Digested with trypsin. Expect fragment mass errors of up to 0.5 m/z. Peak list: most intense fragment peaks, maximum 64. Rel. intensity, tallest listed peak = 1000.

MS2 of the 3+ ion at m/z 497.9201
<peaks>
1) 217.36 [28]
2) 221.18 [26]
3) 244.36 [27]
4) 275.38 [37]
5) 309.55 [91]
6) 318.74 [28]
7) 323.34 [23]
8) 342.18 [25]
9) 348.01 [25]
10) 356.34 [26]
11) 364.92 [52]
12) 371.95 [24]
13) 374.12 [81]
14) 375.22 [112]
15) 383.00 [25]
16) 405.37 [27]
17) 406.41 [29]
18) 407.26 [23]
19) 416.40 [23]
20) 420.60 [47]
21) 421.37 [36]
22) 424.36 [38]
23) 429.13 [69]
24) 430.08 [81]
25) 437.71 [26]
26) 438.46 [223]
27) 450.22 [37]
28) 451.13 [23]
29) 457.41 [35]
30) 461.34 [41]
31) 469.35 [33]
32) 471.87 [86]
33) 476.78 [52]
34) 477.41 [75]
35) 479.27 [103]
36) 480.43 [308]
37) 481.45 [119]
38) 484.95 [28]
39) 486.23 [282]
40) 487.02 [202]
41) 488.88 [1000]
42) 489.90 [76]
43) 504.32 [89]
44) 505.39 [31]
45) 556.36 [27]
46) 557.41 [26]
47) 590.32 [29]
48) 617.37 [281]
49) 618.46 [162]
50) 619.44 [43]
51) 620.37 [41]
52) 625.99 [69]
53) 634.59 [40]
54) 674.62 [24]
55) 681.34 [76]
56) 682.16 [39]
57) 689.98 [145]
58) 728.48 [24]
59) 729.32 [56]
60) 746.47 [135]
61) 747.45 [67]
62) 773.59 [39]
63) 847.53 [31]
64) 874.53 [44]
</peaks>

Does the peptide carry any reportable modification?
Yes. Modification(s): oxidation on M3.

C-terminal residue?
K = lysine.

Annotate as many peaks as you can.
309.55 (y5^2 or b5^2), 374.12 (y6^2 or b6^2), 375.22 (y3), 438.46 (b7^2), 504.32 (y4), 505.39 (y4+i), 617.37 (y5), 625.99 (y10^2), 689.98 (y11^2), 746.47 (y6 or b6), 874.53 (y7)

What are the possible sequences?
* IKM(+15.99)TQQELENNK, probability 99%

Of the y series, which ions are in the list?
y3, y4, y5, y7, y10 and y11.

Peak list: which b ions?
b7.

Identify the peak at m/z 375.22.
m/z 375.22 is assigned as y3, that is, the last 3 residues (NNK), charge 1+.